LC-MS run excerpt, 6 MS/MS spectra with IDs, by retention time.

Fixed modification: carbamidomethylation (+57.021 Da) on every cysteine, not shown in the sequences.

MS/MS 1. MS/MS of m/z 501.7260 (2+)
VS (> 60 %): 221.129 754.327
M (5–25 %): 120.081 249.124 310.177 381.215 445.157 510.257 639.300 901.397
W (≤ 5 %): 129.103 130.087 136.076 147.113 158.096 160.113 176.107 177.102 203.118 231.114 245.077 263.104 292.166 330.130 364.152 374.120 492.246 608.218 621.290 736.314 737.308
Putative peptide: TFDEEAYK
Confidence: 99%
Other possibilities: none found
Modifications: none
Elemental formula: C45H63N9O17
Error: +3.2 ppm
From protein: Protein HTATIP2 (HTATIP2, Q9BUP3)
Neutral mass: 1001.437 Da
Identified fragments:
147.11 → y1 +K
310.18 → y2 +Y
381.22 → y3 +A
510.26 → y4 +E
639.30 → y5 +E
754.33 → y6 +D
901.40 → y7 +F
249.12 → b2 +TF
364.15 → b3 +D
129.10 → y1-H2O
130.09 → y1-NH3
292.17 → y2-H2O
492.25 → y4-H2O
621.29 → y5-H2O
736.31 → y6-H2O
231.11 → b2-H2O
221.13 → a2
245.08 → internal DE
263.10 → internal FD
330.13 → internal EEA
374.12 → internal DEE
445.16 → internal DEEA
120.08 → Imm-F
136.08 → Imm-Y

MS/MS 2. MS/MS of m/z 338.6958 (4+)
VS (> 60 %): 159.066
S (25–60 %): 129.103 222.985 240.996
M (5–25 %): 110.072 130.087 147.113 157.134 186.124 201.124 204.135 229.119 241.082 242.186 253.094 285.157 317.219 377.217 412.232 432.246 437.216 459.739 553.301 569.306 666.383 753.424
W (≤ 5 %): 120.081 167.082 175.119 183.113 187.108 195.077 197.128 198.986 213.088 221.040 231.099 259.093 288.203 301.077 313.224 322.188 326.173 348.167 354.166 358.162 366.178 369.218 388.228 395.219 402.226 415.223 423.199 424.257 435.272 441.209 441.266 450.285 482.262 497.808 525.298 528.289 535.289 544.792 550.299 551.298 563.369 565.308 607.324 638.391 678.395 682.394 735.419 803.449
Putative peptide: LLEN(+0.98)KAIHDLGK
Confidence: 99%
Other possibilities: none found
Modifications: deamidation on N4
Elemental formula: C60H102N16O19
Error: +2.5 ppm
From protein: Protein HTATIP2 (HTATIP2, Q9BUP3)
Neutral mass: 1350.754 Da
Identified fragments:
147.11 → y1 +K
204.14 → y2 +G
317.22 → y3 +L
432.25 → y4 +D
569.31 → y5 +H
285.16 → y5++
682.39 → y6 +I
753.42 → y7 +A
377.22 → y7++
441.27 → y8++ +K
129.10 → y1-H2O
130.09 → y1-NH3
186.12 → y2-H2O
187.11 → y2-NH3
415.22 → y4-NH3
551.30 → y5-H2O
735.42 → y7-H2O
313.22 → internal KAI
322.19 → internal AIH
358.16 → internal LEN(+0.98)
366.18 → internal IHD
423.20 → internal HDLG
437.22 → internal AIHD
450.29 → internal KAIH
110.07 → Imm-H

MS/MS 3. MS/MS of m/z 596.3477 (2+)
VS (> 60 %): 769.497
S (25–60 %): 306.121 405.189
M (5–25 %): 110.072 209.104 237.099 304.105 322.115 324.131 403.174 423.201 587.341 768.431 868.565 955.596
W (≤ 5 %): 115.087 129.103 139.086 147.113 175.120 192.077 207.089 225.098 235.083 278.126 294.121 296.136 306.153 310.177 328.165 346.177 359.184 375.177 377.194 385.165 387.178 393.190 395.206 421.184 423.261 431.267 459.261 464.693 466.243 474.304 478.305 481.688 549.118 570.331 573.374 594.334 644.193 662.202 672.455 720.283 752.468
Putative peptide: (+42.01)-GHSVPVVTVVR
Confidence: 99%
Other possibilities: none found
Modifications: acetylation on the N-terminus
Elemental formula: C53H90N16O15
Error: +3.1 ppm
From protein: Protein HTATIP2 (HTATIP2, Q9BUP3)
Neutral mass: 1190.681 Da
Identified fragments:
175.12 → y1 +R
474.30 → y4 +TVV
573.37 → y5 +V
769.50 → y7 +PV
868.57 → y8 +V
955.60 → y9 +S
478.31 → y9++
237.10 → b2 +(+42.01)-GH
324.13 → b3 +S
423.20 → b4 +V
752.47 → y7-NH3
306.12 → b3-H2O
405.19 → b4-H2O
209.10 → a2
296.14 → a3
395.21 → a4
587.34 → parent-H2O++
207.09 → internal HS-H2O
225.10 → internal HS
110.07 → Imm-H

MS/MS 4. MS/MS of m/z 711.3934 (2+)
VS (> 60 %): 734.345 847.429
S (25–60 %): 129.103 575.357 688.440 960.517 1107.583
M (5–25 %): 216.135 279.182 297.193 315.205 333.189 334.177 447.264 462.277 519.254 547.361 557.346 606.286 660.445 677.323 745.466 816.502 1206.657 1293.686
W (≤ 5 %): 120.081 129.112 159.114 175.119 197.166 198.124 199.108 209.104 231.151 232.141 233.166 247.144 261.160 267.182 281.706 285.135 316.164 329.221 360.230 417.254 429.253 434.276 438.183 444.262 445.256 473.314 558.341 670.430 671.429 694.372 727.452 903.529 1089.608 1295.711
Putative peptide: KSVFILGASGETGR
Confidence: 99%
Other possibilities: none found
Modifications: none
Elemental formula: C62H104N18O20
Error: +3.4 ppm
From protein: Protein HTATIP2 (HTATIP2, Q9BUP3)
Neutral mass: 1420.772 Da
Identified fragments:
175.12 → y1 +R
232.14 → y2 +G
333.19 → y3 +T
519.25 → y5 +GE
606.29 → y6 +S
677.32 → y7 +A
734.35 → y8 +G
847.43 → y9 +L
960.52 → y10 +I
1107.58 → y11 +F
1206.66 → y12 +V
1293.69 → y13 +S
216.14 → b2 +KS
315.21 → b3 +V
462.28 → b4 +F
575.36 → b5 +I
688.44 → b6 +L
745.47 → b7 +G
816.50 → b8 +A
903.53 → b9 +S
1089.61 → b11 +GE
316.16 → y3-NH3
198.12 → b2-H2O
199.11 → b2-NH3
297.19 → b3-H2O
444.26 → b4-H2O
557.35 → b5-H2O
670.43 → b6-H2O
727.45 → b7-H2O
434.28 → a4
547.36 → a5
660.45 → a6
233.17 → internal FI-CO
247.14 → internal VF
261.16 → internal FI
334.18 → internal SVF
360.23 → internal VFI
447.26 → internal SVFI
473.31 → internal VFIL
120.08 → Imm-F

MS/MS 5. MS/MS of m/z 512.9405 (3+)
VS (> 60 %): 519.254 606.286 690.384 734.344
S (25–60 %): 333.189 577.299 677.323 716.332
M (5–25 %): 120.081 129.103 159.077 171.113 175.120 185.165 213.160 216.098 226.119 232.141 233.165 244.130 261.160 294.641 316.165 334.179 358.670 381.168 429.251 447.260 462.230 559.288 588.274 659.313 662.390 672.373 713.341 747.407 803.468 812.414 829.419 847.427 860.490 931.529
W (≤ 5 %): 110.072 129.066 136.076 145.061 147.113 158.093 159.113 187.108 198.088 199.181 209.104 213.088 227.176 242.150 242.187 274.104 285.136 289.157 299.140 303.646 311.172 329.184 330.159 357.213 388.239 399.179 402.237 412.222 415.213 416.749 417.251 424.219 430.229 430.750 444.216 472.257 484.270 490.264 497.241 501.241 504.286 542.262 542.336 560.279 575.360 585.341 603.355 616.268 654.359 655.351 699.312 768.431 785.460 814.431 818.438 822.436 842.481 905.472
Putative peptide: N(+0.98)KSVFILGASGETGR
Confidence: 98%
Other possibilities: none found
Modifications: deamidation on N1
Elemental formula: C66H109N19O23
Error: +3.4 ppm
From protein: Protein HTATIP2 (HTATIP2, Q9BUP3)
Neutral mass: 1535.800 Da
Identified fragments:
175.12 → y1 +R
232.14 → y2 +G
333.19 → y3 +T
462.23 → y4 +E
519.25 → y5 +G
606.29 → y6 +S
303.65 → y6++
677.32 → y7 +A
734.34 → y8 +G
847.43 → y9 +L
424.22 → y9++
244.13 → b2 +N(+0.98)K
430.23 → b4 +SV
577.30 → b5 +F
289.16 → b5++
690.38 → b6 +I
803.47 → b7 +L
402.24 → b7++
860.49 → b8 +G
430.75 → b8++
931.53 → b9 +A
158.09 → y1-NH3
316.17 → y3-NH3
444.22 → y4-H2O
501.24 → y5-H2O
588.27 → y6-H2O
294.64 → y6-H2O++
659.31 → y7-H2O
330.16 → y7-H2O++
716.33 → y8-H2O
358.67 → y8-H2O++
829.42 → y9-H2O
415.21 → y9-H2O++
226.12 → b2-H2O
412.22 → b4-H2O
559.29 → b5-H2O
672.37 → b6-H2O
785.46 → b7-H2O
842.48 → b8-H2O
662.39 → a6
129.07 → internal GA
145.06 → internal SG
159.08 → internal AS
159.11 → internal SV-CO
171.11 → internal LG
187.11 → internal SV
198.09 → internal GAS-H2O
199.18 → internal IL-CO
216.10 → internal GAS
227.18 → internal IL
233.17 → internal FI-CO
242.15 → internal LGA
261.16 → internal FI
274.10 → internal SGE
329.18 → internal LGAS
334.18 → internal SVF
447.26 → internal SVFI
120.08 → Imm-F

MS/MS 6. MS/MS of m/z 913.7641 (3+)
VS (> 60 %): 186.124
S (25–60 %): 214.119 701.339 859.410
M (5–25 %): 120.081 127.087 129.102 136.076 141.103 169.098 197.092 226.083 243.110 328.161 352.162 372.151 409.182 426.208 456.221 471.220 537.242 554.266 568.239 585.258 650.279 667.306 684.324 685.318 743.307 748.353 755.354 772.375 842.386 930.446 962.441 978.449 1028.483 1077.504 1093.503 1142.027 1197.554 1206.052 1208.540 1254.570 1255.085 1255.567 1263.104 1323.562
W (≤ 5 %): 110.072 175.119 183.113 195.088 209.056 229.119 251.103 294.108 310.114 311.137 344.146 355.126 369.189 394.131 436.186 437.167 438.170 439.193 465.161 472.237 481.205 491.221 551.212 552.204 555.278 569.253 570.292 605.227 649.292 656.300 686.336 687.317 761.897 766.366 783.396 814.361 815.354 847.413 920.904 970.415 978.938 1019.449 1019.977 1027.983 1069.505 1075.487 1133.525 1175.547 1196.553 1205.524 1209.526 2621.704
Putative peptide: NVNQEVVDFEKLDDYASAFQGHDV
Confidence: 90%
Other possibilities: none found
Modifications: none
Elemental formula: C120H175N31O43
Error: +8.9 ppm
From protein: Protein HTATIP2 (HTATIP2, Q9BUP3)
Neutral mass: 2738.270 Da
Identified fragments:
1209.53 → y11
978.94 → y17++
1028.48 → y18++ +V
214.12 → b2 +NV
328.16 → b3 +N
456.22 → b4 +Q
585.26 → b5 +E
684.32 → b6 +V
783.40 → b7 +V
352.16 → y3-H2O
409.18 → y4-H2O
537.24 → y5-H2O
755.35 → y7-H2O
842.39 → y8-H2O
970.42 → y17-NH3++
1019.45 → y18-H2O++
1069.51 → y19-NH3++
1133.53 → y20-H2O++
1197.55 → y21-H2O++
1254.57 → y22-H2O++
1255.09 → y22-NH3++
197.09 → b2-NH3
311.14 → b3-NH3
439.19 → b4-NH3
568.24 → b5-NH3
667.31 → b6-NH3
766.37 → b7-NH3
186.12 → a2
195.09 → internal GH
229.12 → internal EV
243.11 → internal NQ
310.11 → internal GHD
344.15 → internal LDD
372.15 → internal NQE
437.17 → internal DYAS
465.16 → internal DDYA
471.22 → internal VNQE
110.07 → Imm-H
120.08 → Imm-F
136.08 → Imm-Y

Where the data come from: The biological material was derived from Homo sapiens. Fragmentation by HCD.